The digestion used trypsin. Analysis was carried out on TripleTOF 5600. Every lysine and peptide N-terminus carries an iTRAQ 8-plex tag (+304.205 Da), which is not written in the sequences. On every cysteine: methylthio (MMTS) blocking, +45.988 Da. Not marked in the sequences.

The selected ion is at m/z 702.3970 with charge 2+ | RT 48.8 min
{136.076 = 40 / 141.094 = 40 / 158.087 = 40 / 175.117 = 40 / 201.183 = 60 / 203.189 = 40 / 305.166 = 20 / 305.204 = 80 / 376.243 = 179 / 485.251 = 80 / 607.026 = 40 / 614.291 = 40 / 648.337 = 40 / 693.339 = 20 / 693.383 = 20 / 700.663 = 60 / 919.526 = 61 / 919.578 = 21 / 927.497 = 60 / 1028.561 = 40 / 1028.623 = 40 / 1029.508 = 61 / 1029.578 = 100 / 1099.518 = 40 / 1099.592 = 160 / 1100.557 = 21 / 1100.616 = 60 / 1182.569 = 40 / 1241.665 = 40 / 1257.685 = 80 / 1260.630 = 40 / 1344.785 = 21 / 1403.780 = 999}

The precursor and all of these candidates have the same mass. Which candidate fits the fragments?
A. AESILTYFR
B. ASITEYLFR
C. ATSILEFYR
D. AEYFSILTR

Candidate C. Count of matched b and y ions: 5 for A, 3 for B, 7 for C and 3 for D.

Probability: 0.99
Peak assignments: Imm-Y = 136.076, y1 = 175.117, b1 = 376.243, y3 = 485.251, y4 = 614.291, prec-18^2+ = 693.383, b6 = 919.526, y7 = 927.497, y8 = 1028.561, prec = 1403.780